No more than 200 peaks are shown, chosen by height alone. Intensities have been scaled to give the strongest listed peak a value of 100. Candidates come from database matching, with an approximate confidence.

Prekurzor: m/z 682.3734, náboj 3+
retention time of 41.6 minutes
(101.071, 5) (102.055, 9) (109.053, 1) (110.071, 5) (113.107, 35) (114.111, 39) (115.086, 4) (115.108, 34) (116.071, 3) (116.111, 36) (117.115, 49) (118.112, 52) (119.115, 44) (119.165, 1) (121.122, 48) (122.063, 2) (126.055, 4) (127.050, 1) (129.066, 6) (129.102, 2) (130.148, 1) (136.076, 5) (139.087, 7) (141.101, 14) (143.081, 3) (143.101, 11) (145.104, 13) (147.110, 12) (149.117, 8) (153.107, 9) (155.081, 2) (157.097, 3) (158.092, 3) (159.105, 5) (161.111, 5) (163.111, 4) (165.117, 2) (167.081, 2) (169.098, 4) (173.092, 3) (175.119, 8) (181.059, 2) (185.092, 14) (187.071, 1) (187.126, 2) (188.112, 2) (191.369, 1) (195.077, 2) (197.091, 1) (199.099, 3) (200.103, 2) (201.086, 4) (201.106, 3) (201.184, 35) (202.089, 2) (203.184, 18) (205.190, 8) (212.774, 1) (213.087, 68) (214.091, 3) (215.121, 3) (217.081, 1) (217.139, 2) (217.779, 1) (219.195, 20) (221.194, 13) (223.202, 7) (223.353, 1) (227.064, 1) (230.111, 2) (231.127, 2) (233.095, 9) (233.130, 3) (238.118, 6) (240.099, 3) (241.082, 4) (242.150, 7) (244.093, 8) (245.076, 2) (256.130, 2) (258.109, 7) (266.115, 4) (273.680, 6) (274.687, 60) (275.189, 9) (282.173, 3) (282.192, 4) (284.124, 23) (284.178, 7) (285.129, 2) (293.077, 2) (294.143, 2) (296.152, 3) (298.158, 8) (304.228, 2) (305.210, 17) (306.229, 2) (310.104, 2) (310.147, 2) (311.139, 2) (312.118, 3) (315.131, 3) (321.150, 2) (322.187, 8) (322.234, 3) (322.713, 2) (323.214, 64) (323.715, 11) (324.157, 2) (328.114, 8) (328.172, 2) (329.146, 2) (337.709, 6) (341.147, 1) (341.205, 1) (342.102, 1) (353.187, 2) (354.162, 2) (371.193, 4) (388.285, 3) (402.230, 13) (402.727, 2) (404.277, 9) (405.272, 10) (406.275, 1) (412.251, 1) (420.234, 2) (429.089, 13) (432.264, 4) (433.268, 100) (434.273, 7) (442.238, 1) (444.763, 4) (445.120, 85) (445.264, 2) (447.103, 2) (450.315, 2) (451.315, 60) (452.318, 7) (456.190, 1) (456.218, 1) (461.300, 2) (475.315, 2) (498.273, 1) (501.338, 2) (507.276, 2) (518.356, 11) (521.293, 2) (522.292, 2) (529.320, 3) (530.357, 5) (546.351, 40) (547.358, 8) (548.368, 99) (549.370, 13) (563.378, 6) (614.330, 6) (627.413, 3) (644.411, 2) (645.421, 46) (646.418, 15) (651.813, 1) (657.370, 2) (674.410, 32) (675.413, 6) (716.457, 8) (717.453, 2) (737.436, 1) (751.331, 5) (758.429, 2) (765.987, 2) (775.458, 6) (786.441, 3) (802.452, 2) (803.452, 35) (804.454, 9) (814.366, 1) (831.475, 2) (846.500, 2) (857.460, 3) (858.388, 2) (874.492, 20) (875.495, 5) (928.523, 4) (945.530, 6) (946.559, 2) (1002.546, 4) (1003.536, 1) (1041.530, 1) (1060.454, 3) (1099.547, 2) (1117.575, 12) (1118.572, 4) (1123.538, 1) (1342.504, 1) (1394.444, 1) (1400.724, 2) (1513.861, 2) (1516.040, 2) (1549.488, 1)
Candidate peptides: {"[iTRAQ8plex]-QLQEAAGDPDAPPK[iTRAQ8plex]": 0.99}
Formula: C75[13C]14H145N23[15N]2O29
Monoisotopic mass: 2044.1050 Da
Error: -3.3 ppm
Share of listed intensity explained: 69%
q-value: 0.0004
Annotated peaks: [(101.071, "Q immonium"), (102.055, "E immonium"), (113.107, "reporter"), (114.111, "reporter"), (115.086, "internal AA-28"), (115.108, "reporter"), (116.111, "reporter"), (117.115, "reporter"), (118.112, "reporter"), (119.115, "reporter"), (121.122, "reporter"), (129.066, "internal AG"), (141.101, "internal AP-28"), (143.081, "internal AA"), (169.098, "internal AP"), (173.092, "internal EA-28"), (185.092, "internal DP-28"), (187.071, "internal DA"), (200.103, "internal AAG"), (201.086, "internal EA"), (213.087, "internal DP"), (214.091, "internal DP iso1"), (230.111, "internal QE-28"), (240.099, "internal QE-18"), (242.150, "internal LQ"), (244.093, "internal AGD"), (258.109, "internal QE"), (274.687, "y2(2+)"), (275.189, "y2(2+) iso1"), (284.124, "internal PDA"), (285.129, "internal PDA iso1"), (305.210, "whole tag"), (311.139, "internal QEA-18"), (315.131, "internal AAGD"), (323.214, "y3(2+)"), (323.715, "y3(2+) iso1"), (328.114, "internal DPD"), (329.146, "internal QEA"), (341.147, "internal AGDP"), (371.193, "internal LQE"), (405.272, "a1"), (406.275, "a1 iso1"), (433.268, "b1"), (434.273, "b1 iso1"), (451.315, "y1"), (452.318, "y1 iso1"), (518.356, "a2"), (530.357, "y2-18"), (546.351, "b2"), (547.358, "b2 iso1"), (548.368, "y2"), (549.370, "y2 iso1"), (627.413, "y3-18"), (645.421, "y3"), (646.418, "y3 iso1"), (674.410, "b3"), (675.413, "b3 iso1"), (716.457, "y4"), (717.453, "y4 iso1"), (775.458, "a4"), (803.452, "b4"), (804.454, "b4 iso1"), (846.500, "a5"), (857.460, "b5-17"), (874.492, "b5"), (875.495, "b5 iso1"), (945.530, "b6"), (1002.546, "b7"), (1003.536, "b7 iso1"), (1117.575, "b8"), (1118.572, "b8 iso1")]

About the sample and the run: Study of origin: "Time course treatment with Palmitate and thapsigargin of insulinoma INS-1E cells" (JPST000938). The sample comes from Rattus rattus. Peptides were produced with trypsin as the protease. Which instrument and fragmentation? LTQ Orbitrap Velos and HCD.